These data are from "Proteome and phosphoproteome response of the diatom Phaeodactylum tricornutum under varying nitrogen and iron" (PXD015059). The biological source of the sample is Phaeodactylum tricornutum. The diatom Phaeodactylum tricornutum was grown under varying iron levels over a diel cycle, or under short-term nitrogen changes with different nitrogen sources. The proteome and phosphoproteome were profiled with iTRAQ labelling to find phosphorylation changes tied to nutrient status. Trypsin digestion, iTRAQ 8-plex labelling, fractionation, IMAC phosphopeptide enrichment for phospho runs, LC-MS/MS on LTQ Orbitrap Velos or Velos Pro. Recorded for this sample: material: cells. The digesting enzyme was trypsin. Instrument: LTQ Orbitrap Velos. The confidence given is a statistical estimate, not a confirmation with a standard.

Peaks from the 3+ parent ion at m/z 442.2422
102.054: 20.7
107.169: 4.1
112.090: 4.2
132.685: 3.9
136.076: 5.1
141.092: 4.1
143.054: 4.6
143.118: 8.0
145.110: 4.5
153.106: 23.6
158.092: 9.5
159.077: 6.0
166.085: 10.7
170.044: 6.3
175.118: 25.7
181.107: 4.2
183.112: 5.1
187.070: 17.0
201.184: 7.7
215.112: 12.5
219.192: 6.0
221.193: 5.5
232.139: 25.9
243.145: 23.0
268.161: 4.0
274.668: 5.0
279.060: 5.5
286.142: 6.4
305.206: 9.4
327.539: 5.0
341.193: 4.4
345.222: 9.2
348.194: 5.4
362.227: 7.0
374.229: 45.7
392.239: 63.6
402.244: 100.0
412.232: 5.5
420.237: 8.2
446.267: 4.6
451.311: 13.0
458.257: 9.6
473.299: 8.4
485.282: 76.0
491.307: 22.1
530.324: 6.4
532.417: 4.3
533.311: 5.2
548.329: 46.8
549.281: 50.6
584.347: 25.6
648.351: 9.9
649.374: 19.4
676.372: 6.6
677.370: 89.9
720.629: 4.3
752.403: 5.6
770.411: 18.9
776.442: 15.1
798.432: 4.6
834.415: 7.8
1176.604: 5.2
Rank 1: [iTRAQ8plex]-SVGEVM[Oxidation]GIGR (prob. 0.99)
Theoretical neutral mass: 1323.7123 Da; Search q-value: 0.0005; Neutral mass: 1323.705 Da; Stretches of unproven order: none
Peak labels:
102.054 → E immonium
158.092 → y1-NH3
159.077 → int GE-CO
175.118 → y1
187.070 → int GE
215.112 → y2-NH3
232.139 → y2
345.222 → y3
392.239 → b1
402.244 → y4
473.299 → b2-H2O
485.282 → y5-CH4SO
491.307 → b2
530.324 → b3-H2O
548.329 → b3
549.281 → y5
584.347 → y6-CH4SO
648.351 → y6
649.374 → a4
677.370 → b4
770.411 → y8-CH4SO
776.442 → b5
834.415 → y8